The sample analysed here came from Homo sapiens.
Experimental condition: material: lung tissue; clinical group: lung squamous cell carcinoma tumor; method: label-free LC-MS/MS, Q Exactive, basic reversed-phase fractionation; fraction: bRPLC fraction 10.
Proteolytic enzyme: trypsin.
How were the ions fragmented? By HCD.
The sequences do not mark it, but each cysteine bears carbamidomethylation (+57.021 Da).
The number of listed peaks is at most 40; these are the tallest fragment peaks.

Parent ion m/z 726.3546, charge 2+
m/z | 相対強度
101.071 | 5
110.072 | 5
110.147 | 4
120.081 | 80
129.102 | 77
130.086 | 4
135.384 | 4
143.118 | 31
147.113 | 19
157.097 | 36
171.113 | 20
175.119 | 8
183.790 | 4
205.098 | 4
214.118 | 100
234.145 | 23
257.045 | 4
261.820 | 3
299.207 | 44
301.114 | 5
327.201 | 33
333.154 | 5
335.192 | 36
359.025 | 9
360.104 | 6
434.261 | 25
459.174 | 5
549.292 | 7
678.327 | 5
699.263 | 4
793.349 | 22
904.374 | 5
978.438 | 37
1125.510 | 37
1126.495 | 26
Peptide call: (carb)-IGIFGQDEDVTSK (99%)
Modified residues: carbamylation on the N-terminus
Monoisotopic mass: 1450.6940 Da
Mass error: +0.5 ppm
Share of listed intensity explained: 90%
From protein: Sarcoplasmic/endoplasmic reticulum calcium ATPase 2 (ATP2A2, P16615)
Protein's organism: Homo sapiens
Precursor neutral mass: 1450.695 Da
Residues the ladder does not order: G5-Q6
Fragment assignments: 214.118 [b2]; 120.081 [immonium F]; 129.102 [a1]; 299.207 [a3]; 978.438 [y9]; 1125.510 [y10]; 157.097 [b1]; 335.192 [y3]; 327.201 [b3]; 143.118 [int. GI-28]; 434.261 [y4]; 234.145 [y2]; 793.349 [y7]; 171.113 [int. GI]; 147.113 [y1]; 549.292 [y5]; 360.104 [int. DED]; 333.154 [int. FGQ]; 678.327 [y6]; 301.114 [int. GQD]; 101.071 [immonium Q]; 459.174 [int. DEDV]; 205.098 [int. FG]; 130.086 [y1-17]